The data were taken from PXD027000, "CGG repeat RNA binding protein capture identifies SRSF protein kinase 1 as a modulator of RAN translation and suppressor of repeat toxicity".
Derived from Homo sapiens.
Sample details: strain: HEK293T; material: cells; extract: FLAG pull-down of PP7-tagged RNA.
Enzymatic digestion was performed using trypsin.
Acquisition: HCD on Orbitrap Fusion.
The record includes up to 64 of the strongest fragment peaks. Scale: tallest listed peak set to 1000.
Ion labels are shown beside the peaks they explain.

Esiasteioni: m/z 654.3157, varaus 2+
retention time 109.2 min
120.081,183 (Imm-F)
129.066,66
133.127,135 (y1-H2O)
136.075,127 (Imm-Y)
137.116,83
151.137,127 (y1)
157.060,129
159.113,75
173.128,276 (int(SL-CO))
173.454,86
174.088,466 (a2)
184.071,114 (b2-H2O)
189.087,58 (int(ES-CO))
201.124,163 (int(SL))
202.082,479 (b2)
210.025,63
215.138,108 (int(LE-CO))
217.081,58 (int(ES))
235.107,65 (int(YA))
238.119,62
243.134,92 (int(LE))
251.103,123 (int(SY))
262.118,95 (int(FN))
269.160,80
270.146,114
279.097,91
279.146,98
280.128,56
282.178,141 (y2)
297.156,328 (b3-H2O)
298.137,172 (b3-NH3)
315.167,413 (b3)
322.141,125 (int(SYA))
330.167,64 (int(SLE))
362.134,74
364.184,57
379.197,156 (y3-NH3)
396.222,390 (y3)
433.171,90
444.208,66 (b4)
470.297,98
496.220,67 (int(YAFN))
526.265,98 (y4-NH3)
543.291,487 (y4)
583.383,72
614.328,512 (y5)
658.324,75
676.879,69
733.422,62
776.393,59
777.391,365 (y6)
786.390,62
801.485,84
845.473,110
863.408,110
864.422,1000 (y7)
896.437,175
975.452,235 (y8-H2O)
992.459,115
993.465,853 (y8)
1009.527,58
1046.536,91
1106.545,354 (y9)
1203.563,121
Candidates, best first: {"NSLESYAFNMK(+4)": "99%"}
PTMs: a SILAC label on K11
Chemical formula: C57H82[2H]4N14O19S
Precursor mass error: +0.2 ppm
Bond coverage: 9 of 10
Species: Homo sapiens